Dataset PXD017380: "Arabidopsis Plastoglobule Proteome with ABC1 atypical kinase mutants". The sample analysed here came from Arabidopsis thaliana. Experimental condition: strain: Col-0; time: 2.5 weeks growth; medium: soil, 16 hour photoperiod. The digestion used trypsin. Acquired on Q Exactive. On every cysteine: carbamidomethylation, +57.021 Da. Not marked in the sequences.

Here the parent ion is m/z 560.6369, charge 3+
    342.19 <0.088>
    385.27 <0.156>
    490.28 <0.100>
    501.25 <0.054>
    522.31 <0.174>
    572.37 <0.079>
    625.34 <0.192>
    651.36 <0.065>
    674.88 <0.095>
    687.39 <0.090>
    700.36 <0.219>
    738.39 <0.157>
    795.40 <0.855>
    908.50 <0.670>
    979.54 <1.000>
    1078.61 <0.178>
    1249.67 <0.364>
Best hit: TVMVGNVALGSEHPIR (99%)
Modifications: none
Bonds covered: 9 of 15
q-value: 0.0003
Precursor neutral mass: 1678.889 Da
Annotated peaks:
ion	m/z
y(4)	522.31
y(5) +E	651.36
y(6) +S	738.39
y(7) +G	795.40
y(8) +L	908.50
y(9) +A	979.54
y(9)^2	490.28
y(10) +V	1078.61
y(12) +GN	1249.67
y(12)^2	625.34
y(13)^2 +V	674.88